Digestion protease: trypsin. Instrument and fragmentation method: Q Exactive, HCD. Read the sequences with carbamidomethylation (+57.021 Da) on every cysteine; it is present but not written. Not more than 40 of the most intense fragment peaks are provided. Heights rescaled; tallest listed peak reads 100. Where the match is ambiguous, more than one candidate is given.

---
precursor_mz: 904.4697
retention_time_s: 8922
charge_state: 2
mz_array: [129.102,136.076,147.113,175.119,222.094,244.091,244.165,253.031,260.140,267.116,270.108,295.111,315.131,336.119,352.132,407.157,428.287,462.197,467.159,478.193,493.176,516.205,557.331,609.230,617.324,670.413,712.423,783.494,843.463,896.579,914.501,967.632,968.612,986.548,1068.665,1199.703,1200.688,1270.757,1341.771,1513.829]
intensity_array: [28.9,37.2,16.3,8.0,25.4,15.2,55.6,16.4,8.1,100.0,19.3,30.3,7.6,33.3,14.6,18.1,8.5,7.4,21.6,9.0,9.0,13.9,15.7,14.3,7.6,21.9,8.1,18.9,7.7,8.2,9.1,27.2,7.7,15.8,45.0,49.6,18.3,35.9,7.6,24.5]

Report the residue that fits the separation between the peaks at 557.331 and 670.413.
The match is leucine or isoleucine (L/I): gap 113.082, residue mass 113.084.

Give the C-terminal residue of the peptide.
Lysine [K].

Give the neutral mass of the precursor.
Subtract 1.00728 from the m/z and multiply the result by 2: 1806.925 Da.

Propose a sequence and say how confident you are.
1. MYGDAAMTALILEALPK [99%]

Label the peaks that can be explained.
  267.116 a2
  244.165 y2
  1199.703 y11
  1068.665 y10
  136.076 Y immonium
  336.119 YGD internal
  295.111 b2
  129.102 y1-18
  1513.829 y15
  670.413 y6
  467.159 b4
  783.494 y7
  407.157 YGDA internal
  147.113 y1
  557.331 y5
  244.091 GDA internal
  352.132 b3
  609.230 b6
  428.287 y4
  896.579 y8
  315.131 GDAA internal
  1341.771 y13

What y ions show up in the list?
y1, y2, y4, y5, y6, y7, y8, y10, y11, y13 and y15.